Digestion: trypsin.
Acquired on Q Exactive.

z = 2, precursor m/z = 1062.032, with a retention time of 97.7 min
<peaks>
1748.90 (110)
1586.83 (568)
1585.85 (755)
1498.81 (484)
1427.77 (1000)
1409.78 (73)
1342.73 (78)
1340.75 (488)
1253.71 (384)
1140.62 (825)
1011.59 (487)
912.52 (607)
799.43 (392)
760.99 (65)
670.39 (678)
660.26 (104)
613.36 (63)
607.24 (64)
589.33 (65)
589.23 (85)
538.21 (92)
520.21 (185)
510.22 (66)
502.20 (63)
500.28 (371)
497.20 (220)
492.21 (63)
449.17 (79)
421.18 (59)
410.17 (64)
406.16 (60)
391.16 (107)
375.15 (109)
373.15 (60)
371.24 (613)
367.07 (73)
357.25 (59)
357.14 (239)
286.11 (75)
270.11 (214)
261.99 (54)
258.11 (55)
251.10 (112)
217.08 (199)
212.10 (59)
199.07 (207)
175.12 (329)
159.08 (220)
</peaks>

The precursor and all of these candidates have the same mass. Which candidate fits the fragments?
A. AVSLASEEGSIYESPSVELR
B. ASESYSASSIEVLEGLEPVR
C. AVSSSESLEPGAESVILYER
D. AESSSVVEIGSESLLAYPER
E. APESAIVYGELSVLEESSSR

It's B: ASESYSASSIEVLEGLEPVR.

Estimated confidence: firm, 99%
Peak identities: 1427.77 (y13+), 1140.62 (y10+), 1585.85 (y15+), 670.39 (y6+), 371.24 (y3+), 912.52 (y8+), 1340.75 (y12+), 1011.59 (y9+), 1498.81 (y14+), 799.43 (y7+), 1253.71 (y11+), 500.28 (y4+), 175.12 (y1+), 357.14 (b4-H2O+), 159.08 (b2+), 270.11 (b3-H2O+), 199.07 (int SE-H2O), 217.08 (int SE), 520.21 (b5-H2O+), 251.10 (int SY), 1748.90 (y16+), 375.15 (b4+), 538.21 (b5+), 1409.78 (y13-H2O+), 510.22 (a5+), 607.24 (b6-H2O+), 613.36 (y5+)